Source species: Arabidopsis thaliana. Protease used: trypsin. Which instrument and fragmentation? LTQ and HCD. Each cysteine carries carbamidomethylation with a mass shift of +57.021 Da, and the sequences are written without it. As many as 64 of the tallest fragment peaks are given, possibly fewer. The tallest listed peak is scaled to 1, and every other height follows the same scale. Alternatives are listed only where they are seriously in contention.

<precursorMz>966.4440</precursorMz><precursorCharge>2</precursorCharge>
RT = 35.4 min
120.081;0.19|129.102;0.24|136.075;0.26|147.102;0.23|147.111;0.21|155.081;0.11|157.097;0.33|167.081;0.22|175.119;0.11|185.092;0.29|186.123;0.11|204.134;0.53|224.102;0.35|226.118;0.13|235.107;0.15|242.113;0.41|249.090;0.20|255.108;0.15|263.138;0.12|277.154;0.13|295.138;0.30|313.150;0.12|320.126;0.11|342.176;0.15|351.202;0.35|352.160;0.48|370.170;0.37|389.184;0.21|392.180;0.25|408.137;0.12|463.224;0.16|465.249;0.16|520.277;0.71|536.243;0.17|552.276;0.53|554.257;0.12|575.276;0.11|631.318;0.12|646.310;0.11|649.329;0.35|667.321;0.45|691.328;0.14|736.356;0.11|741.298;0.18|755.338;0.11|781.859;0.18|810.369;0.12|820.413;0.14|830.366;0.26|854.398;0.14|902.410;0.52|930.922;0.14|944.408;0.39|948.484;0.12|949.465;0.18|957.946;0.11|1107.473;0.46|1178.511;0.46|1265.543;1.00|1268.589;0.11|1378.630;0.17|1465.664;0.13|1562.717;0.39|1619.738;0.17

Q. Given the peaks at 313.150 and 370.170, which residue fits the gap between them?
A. The step is 57.020; glycine (G) has residue mass 57.021 and matches it.

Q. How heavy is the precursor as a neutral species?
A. (m/z − 1.00728) × 2 = 1930.873 Da.

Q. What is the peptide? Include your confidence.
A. {"AGPSGPSLSAYNYDSNFGK": "99%"}

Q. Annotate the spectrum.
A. 120.081: imm(F) | 129.102: y1-H2O+ | 136.075: imm(Y) | 147.111: y1+ | 155.081: GP internal | 157.097: PS-CO internal | 167.081: PS-H2O internal | 185.092: PS internal | 186.123: y2-H2O+ | 204.134: y2+ | 224.102: GPS-H2O internal | 226.118: b3+ | 235.107: AY internal | 242.113: GPS internal | 295.138: b4-H2O+ | 313.150: b4+ | 342.176: a5+ | 351.202: y3+ | 352.160: b5-H2O+ | 370.170: b5+ | 465.249: y4+ | 536.243: b7-H2O+ | 552.276: y5+ | 554.257: b7+ | 649.329: b8-H2O+ | 736.356: b9-H2O+ | 781.859: y14++ | 810.369: y15++ | 830.366: y7+ | 902.410: y17++ | 930.922: y18++ | 944.408: y8+ | 1107.473: y9+ | 1178.511: y10+ | 1265.543: y11+ | 1378.630: y12+ | 1465.664: y13+ | 1562.717: y14+ | 1619.738: y15+

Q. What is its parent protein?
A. Protein FORGETTER 1 (FGT1, F4IF36), residues 937 to 955 (not unique: other genes encoding it, 2).

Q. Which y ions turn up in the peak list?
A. y1, y2, y3, y4, y5, y7, y8, y9, y10, y11, y12, y13, y14, y15, y17 and y18.